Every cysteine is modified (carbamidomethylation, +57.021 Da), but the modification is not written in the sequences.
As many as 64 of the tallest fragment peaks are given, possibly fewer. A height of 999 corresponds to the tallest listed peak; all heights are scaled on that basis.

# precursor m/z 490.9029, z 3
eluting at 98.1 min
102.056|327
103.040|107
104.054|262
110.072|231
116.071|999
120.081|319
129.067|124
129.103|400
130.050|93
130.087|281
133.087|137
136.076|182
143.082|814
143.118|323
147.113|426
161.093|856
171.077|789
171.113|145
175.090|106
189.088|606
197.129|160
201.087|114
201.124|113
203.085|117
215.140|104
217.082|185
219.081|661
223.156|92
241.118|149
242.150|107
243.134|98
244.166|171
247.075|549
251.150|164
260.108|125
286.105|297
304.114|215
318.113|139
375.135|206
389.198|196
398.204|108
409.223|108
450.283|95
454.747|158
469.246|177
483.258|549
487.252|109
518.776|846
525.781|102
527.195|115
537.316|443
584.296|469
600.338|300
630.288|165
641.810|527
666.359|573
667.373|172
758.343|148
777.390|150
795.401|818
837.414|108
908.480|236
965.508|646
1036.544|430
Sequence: STDMAGLEESFRK
Estimated confidence: almost certain
Modifications: none; Calculated mass: 1469.6820 Da; Precursor mass error: +3.3 ppm; Intensity explained: 74%; Organism: Homo sapiens; Order taken from the database: S1-T2, F11-R12
Matched peaks:
- 147.113: y1
- 450.283: y3
- 537.316: y4
- 666.359: y5
- 795.401: y6
- 398.204: y6++
- 908.480: y7
- 454.747: y7++
- 965.508: y8
- 483.258: y8++
- 1036.544: y9
- 518.776: y9++
- 584.296: y10++
- 641.810: y11++
- 189.088: b2
- 304.114: b3
- 129.103: y1-H2O
- 130.087: y1-NH3
- 777.390: y6-H2O
- 389.198: y6-H2O++
- 171.077: b2-H2O
- 286.105: b3-H2O
- 161.093: a2
- 129.067: internal-AG
- 143.118: internal-GL-CO
- 171.113: internal-GL
- 175.090: internal-MA-CO
- 203.085: internal-MA
- 215.140: internal-LE-CO
- 217.082: internal-TD
- 219.081: internal-DM-CO
- 242.150: internal-AGL
- 243.134: internal-LE
- 247.075: internal-DM
- 260.108: internal-MAG
- 318.113: internal-DMA
- 375.135: internal-DMAG
- 102.056: immonium E
- 104.054: immonium M
- 120.081: immonium F

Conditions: The sample material stems from Homo sapiens. Recorded for this sample: material: colorectal tissue, microdissected cells (FFPE); clinical group: adenoma. Which fragmentation method? HCD.